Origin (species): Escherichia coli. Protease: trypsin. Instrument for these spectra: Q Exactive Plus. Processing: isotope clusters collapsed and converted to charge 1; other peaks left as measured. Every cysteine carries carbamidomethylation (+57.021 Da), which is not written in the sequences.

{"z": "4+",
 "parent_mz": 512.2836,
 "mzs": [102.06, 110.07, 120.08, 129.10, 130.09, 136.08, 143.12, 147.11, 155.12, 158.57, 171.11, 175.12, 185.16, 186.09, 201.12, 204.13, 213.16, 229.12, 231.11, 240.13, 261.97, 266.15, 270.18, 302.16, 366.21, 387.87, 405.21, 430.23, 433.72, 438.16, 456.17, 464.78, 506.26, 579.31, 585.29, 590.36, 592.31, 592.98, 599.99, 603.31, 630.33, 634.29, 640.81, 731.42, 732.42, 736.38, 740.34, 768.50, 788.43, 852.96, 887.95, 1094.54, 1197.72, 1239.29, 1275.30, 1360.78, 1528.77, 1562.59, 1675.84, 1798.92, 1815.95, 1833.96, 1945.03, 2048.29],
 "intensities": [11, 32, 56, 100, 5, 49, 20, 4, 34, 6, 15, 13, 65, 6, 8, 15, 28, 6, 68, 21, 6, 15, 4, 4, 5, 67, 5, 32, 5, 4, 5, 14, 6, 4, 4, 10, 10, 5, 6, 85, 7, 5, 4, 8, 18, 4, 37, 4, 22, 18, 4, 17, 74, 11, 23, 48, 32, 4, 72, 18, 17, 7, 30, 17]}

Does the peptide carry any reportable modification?
The answer is no.

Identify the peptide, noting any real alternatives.
- IVEENTYGIVKEKIPEGK (confidence 99%)

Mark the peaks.
102.06 is imm E, 129.10 is y1-H2O, 130.09 is y1-NH3, 136.08 is imm Y, 147.11 is y1, 185.16 is a2, 204.13 is y2, 213.16 is b2, 270.18 is internal-GIV, 430.23 is y4, 464.78 is y8 2+, 585.29 is b5, 590.36 is y11-H2O 2+, 731.42 is y13 2+, 788.43 is y14 2+, 852.96 is y15 2+, 1197.72 is y11, 1360.78 is y12, 1815.95 is y16-H2O, 1833.96 is y16